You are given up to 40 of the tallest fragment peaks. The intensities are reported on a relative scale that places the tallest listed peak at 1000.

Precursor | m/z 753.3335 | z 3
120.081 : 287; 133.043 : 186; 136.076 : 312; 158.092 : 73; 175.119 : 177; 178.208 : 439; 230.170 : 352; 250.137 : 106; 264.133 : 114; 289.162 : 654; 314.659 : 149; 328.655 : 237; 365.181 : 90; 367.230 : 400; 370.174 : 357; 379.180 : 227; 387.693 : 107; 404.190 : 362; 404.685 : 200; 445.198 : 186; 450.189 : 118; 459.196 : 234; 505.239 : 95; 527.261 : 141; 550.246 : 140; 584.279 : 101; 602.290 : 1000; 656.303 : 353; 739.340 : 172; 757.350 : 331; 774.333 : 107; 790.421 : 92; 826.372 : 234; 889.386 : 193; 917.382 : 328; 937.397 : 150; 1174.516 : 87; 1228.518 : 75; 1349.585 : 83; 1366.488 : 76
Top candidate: [+229.1629]-HC[+57.0215]ETC[+57.0215]ISGFYGDPTN[+0.9840]GGR (99%)
Modifications: a TMT 6/10/11-plex tag on the N-terminus, carbamidomethylation on C2, carbamidomethylation on C5 and deamidation on N15; Molecular formula: C91[13C]4H141N26[15N]O33S2; Calculated monoisotopic mass: 2256.9731 Da; Bond coverage: 14 of 17; Protein's organism: Felis catus; Observed mass: 2256.979 Da; Order not fixed by the main ion series: S7-G8, G11-D12
Peak annotations: 175.119: y1 | 289.162: y3 | 404.190: y4 | 505.239: y5 | 602.290: y6 | 774.333: y8 | 937.397: y9 | 1228.518: y12 | 367.230: b1 | 527.261: b2 | 264.133: b2^2+ | 656.303: b3 | 328.655: b3^2+ | 757.350: b4 | 379.180: b4^2+ | 917.382: b5 | 459.196: b5^2+ | 1174.516: b8 | 158.092: y1-NH3 | 584.279: y6-H2O | 739.340: b4-H2O | 370.174: b4-H2O^2+ | 450.189: b5-H2O^2+ | 550.246: b7-H2O^2+ | 889.386: a5 | 120.081: F immonium | 133.043: C(cam) immonium | 136.076: Y immonium | 230.170: intact tag

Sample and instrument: Taxon: Felis catus. Proteolytic enzyme: trypsin. The instrument was Orbitrap Fusion Lumos.